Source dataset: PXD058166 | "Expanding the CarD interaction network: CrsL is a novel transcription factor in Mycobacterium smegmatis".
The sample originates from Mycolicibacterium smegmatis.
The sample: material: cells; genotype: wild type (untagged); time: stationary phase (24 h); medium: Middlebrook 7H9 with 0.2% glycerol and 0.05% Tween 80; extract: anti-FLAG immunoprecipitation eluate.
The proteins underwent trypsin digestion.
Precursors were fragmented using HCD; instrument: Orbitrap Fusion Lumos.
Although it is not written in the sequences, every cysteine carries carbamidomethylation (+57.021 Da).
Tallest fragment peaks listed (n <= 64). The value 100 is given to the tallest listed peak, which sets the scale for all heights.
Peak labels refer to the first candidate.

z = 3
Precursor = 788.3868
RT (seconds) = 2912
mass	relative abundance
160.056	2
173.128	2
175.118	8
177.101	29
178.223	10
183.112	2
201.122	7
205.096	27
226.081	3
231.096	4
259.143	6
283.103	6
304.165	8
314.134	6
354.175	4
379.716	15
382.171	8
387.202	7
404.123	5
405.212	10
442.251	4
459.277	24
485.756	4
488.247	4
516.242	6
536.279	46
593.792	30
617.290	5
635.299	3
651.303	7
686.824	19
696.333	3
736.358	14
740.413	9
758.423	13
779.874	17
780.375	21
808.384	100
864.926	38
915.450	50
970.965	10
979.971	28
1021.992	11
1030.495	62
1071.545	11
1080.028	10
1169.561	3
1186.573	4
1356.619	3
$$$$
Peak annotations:
175.12 y1
459.28 y3
758.42 y6
379.72 y6²⁺
485.76 y8²⁺
1071.55 y9
536.28 y9²⁺
1186.57 y10
593.79 y10²⁺
651.30 y11²⁺
686.82 y12²⁺
736.36 y13²⁺
779.87 y14²⁺
808.38 y15²⁺
864.93 y16²⁺
915.45 y17²⁺
979.97 y18²⁺
1030.50 y19²⁺
1080.03 y20²⁺
205.10 b2
304.17 b3
405.21 b4
635.30 b6
442.25 y3-NH3
740.41 y6-H2O
1169.56 y10-NH3
970.97 y18-H2O²⁺
387.20 b4-H2O
516.24 b5-H2O
617.29 b6-H2O
177.10 a2
173.13 internal VT-CO
183.11 internal VT-H2O
201.12 internal VT
231.10 internal TE
314.13 internal DTP
780.38 y14²⁺ 13C
Rank 1: GFVTETLGSVADDTPDALDQRR (0.99)
Monoisotopic mass: 2362.1401 Da; Mass error: -0.6 ppm; Bond coverage: 16 of 21; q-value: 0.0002; Order not fixed by the main ion series: G1-F2, P15-D16, A17-D19, Q20-R21